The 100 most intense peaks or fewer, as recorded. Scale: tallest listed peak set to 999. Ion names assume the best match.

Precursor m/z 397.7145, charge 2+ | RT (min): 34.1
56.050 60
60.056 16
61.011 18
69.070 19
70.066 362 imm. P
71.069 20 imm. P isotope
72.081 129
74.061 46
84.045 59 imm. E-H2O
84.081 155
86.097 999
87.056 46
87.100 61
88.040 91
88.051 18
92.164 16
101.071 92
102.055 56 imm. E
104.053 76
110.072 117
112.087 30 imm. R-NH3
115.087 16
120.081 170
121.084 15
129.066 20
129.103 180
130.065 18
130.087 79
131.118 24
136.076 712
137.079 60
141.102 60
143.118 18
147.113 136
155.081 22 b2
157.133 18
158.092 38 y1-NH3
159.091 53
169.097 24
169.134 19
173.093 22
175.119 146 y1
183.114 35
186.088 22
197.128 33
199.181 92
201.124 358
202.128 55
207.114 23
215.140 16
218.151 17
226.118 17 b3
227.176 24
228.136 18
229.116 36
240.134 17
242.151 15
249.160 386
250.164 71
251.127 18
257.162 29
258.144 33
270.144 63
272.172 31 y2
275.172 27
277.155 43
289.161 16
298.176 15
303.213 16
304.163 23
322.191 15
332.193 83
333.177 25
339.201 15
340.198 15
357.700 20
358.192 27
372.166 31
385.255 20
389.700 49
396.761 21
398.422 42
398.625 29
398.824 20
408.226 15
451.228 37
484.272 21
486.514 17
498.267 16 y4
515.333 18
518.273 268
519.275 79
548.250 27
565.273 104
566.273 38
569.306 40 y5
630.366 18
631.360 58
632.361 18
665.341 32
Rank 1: GPAAPEPR 0.60

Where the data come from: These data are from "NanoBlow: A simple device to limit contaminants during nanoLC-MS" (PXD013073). Biological source: Mus musculus. The sample: material: brain tryptic digest; dose: 100 ng peptide injected. Cleaved with trypsin. Precursors were fragmented using HCD; instrument: Q Exactive.